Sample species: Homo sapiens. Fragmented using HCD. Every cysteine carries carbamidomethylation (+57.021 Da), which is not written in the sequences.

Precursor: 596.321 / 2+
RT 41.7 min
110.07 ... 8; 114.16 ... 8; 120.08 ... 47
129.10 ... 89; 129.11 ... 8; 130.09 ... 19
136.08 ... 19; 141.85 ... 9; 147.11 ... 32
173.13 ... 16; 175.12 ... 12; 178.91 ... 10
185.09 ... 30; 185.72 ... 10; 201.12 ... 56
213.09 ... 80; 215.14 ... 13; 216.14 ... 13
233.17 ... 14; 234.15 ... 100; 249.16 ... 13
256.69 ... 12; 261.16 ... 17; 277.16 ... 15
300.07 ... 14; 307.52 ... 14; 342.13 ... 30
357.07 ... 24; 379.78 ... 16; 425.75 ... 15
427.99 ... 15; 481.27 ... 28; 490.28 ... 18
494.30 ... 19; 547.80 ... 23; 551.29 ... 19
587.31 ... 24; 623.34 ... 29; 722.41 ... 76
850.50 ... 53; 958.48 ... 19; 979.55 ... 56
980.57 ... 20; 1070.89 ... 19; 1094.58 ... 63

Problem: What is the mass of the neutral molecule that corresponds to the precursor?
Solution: 1190.627 Da = 2 × (m/z − 1.00728).

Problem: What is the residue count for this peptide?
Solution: Peptide length = 10 residues.

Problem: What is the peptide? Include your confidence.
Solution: PDEKVELFSK (99%)

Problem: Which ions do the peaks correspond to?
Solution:
- y2, 234.15
- y1-18, 129.10
- b2, 213.09
- y6, 722.41
- y9, 1094.58
- y8, 979.55
- y7, 850.50
- F immonium, 120.08
- y1, 147.11
- a2, 185.09
- b3, 342.13
- y5, 623.34
- y8-18^2, 481.27
- p-18^2, 587.31
- y9^2, 547.80
- b8, 958.48
- y1-17, 130.09
- b5-18, 551.29
- y4, 494.30
- y8^2, 490.28
- internal LF, 261.16
- y7^2, 425.75
- internal LF-28, 233.17
- y2-18, 216.14

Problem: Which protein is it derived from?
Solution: Pericentriolar material 1 protein (PCM1, Q15154), residues 390 to 399.

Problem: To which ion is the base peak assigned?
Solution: m/z 234.15 is identified as y2, representing the last 2 residues (SK), charge 1+.